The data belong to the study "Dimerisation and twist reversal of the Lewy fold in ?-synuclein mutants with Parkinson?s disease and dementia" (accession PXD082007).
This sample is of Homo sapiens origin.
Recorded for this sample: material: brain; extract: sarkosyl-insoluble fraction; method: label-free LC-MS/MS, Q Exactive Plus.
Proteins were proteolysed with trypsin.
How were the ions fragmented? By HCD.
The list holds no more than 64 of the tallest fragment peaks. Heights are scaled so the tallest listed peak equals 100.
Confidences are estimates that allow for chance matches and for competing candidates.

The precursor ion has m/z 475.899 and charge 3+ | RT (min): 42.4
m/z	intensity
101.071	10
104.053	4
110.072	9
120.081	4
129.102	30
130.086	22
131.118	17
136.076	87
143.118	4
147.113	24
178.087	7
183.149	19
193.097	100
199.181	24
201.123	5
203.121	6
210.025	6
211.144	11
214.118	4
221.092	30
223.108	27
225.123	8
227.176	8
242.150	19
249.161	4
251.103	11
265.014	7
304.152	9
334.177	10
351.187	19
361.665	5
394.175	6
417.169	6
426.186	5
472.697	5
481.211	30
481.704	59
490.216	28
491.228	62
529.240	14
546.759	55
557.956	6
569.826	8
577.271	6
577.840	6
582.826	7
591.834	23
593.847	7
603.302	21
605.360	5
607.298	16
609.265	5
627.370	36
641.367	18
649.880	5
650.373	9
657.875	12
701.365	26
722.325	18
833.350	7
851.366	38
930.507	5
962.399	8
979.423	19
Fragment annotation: 147.113 = y1, 394.175 = y3, 607.298 = y5, 304.152 = y5++, 722.325 = y6, 361.665 = y6++, 851.366 = y7, 426.186 = y7++, 979.423 = y8, 490.216 = y8++, 546.759 = y9++, 603.302 = y10++, 221.092 = b2, 334.177 = b3, 129.102 = y1-H2O, 130.086 = y1-NH3, 833.350 = y7-H2O, 962.399 = y8-NH3, 481.211 = y8-H2O++, 481.704 = y8-NH3++, 193.097 = a2, 199.181 = internal IL-CO, 227.176 = internal IL, 242.150 = internal LQ, 101.071 = immonium Q, 136.076 = immonium Y
Leading candidate: GYILQEDGRSC(cam)K (prob. 99%)
Modified residues: carbamidomethylation on C11 | Formula: C59H96N18O21S | Monoisotopic mass: 1424.6718 Da | Bonds covered: 8 of 11 | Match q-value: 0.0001 | Measured neutral mass: 1424.675 Da